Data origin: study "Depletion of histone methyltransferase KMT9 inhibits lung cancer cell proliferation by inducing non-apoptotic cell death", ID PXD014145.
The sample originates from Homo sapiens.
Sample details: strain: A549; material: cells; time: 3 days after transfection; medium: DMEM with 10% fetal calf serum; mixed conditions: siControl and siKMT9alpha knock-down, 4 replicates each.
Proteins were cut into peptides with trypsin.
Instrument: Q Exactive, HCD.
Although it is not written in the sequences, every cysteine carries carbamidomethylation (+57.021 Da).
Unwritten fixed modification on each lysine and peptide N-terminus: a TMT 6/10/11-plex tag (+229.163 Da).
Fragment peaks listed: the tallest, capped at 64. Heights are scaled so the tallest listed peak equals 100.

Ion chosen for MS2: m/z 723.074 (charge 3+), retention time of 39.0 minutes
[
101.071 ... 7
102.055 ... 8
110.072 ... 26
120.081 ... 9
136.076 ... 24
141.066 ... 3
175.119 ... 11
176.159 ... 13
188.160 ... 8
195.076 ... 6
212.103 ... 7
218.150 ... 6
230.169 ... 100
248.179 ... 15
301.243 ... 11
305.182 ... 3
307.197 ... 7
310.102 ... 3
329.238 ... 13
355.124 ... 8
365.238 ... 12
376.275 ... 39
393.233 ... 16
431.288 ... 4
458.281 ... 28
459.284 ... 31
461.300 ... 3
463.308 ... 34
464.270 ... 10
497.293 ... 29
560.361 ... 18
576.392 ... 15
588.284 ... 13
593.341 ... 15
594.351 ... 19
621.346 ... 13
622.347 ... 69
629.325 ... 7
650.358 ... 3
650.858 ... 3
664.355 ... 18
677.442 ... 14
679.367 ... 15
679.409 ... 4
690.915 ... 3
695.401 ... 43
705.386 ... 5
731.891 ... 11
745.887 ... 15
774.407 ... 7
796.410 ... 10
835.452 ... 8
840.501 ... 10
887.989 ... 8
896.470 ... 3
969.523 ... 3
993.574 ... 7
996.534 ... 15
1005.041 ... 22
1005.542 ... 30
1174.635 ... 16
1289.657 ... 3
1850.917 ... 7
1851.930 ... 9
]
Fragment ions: 376.275 = y1 +K; 463.308 = y2 +S; 576.392 = y3 +L; 677.442 = y4 +T; 840.501 = y5 +Y; 1174.635 = y8 +GYN; 1289.657 = y9 +D; 887.989 = y12++ +AGK; 393.233 = b1 +Y; 464.270 = b2 +A; 993.574 = b5 +GKD; 497.293 = b5++; 664.355 = b8++ +GYN; 745.887 = b9++ +Y; 796.410 = b10++ +T; 896.470 = b12++ +LS; 365.238 = a1; 136.076 = imm. Y; 230.169 = intact tag
Peptide candidates:
1. YAGKDGYNYTLSK (0.99)
Modifications: only the fixed ones
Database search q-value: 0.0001
From protein: Protein S100-A11 (S100A11, P31949)
Protein positions: 24-36
Species: Homo sapiens